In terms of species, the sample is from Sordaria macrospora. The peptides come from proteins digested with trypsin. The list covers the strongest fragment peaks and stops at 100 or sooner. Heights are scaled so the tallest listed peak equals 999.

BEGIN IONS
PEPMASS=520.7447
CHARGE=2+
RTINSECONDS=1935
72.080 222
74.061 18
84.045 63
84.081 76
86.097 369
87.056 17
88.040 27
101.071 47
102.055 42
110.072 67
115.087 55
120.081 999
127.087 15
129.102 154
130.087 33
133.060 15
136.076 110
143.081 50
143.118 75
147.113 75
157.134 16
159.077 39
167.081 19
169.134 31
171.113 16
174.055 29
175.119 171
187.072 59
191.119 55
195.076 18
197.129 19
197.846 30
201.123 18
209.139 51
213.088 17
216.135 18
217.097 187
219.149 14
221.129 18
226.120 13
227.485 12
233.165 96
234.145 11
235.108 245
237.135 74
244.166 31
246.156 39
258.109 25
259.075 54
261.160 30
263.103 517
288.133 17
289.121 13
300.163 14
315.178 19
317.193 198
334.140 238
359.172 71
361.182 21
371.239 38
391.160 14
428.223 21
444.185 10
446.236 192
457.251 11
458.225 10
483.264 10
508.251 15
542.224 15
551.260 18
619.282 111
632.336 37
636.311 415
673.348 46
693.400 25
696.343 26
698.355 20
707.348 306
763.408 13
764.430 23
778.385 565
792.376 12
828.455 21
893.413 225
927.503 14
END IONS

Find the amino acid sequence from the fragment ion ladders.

The neutral mass calculated from the precursor m/z 520.7447 and charge 2+ is 1039.475 Da.

The y ions, taken from the C-terminus, build up from water plus a proton (19.018):
y1 175.119: +156.101 = R
y2 246.156: +71.037 = A
y3 317.193: +71.037 = A
y4 446.236: +129.043 = E
y5 636.311: +190.075 = W(+3.99)
y6 707.348: +71.037 = A
y7 778.385: +71.037 = A
y8 893.413: +115.028 = D
MH+ - last y ion: 147.07 = F

b series (read from the N-terminus; start 1.007, a proton):
b2 263.103: +262.096 = possibly D + F, or M + M (order not shown)
b3 334.140: +71.037 = A

The sequence assigned to this spectrum is FDAAW(+3.99)EAAR, and its computed mass is 1039.472 Da.

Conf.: 90%
Annotation:
- imm. F, 120.08
- y7, 778.39
- b2, 263.10
- y5, 636.31
- y6, 707.35
- a2, 235.11
- b3, 334.14
- y8, 893.41
- y3, 317.19
- y4, 446.24
- y1, 175.12
- y5-NH3, 619.28
- imm. E-H2O, 84.05
- int. DA, 187.07
- int. AA-CO, 115.09
- int. AA, 143.08
- imm. E, 102.06
- y2, 246.16
- int. DA-CO, 159.08
- imm. D, 88.04
- int. DAA, 258.11
- y4-H2O, 428.22
- int. AW(+3.99)E, 391.16